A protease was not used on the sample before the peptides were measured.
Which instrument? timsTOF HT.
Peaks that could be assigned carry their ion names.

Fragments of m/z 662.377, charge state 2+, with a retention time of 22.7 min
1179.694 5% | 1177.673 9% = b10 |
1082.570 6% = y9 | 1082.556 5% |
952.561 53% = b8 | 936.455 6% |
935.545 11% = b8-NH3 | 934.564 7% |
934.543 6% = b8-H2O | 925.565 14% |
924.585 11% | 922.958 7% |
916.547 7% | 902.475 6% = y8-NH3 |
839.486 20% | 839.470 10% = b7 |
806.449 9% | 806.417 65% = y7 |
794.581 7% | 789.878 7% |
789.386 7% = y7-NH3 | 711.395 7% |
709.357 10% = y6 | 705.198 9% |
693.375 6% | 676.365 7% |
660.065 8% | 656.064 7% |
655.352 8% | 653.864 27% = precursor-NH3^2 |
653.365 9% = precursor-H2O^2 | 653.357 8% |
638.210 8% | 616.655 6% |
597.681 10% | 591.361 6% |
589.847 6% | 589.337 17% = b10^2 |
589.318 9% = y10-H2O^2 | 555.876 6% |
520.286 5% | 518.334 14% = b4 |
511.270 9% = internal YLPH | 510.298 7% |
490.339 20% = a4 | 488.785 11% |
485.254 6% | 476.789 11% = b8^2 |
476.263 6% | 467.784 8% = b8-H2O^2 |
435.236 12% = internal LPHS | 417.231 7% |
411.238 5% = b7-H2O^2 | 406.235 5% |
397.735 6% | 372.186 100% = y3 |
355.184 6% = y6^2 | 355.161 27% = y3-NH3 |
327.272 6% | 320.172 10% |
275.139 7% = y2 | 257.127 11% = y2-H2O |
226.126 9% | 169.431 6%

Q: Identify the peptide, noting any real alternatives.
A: KIYLPHSLPQQ
Probability: 99%

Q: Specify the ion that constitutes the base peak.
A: The ion at m/z 372.186 is y3, corresponding to the last 3 residues (PQQ), charge 1+.

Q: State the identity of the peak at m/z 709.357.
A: m/z 709.357 is y6: the last 6 residues (HSLPQQ), charge 1+.

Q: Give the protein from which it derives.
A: ATP synthase F(0) complex subunit 8 (Mtatp8, P03930), residues 57 to 67.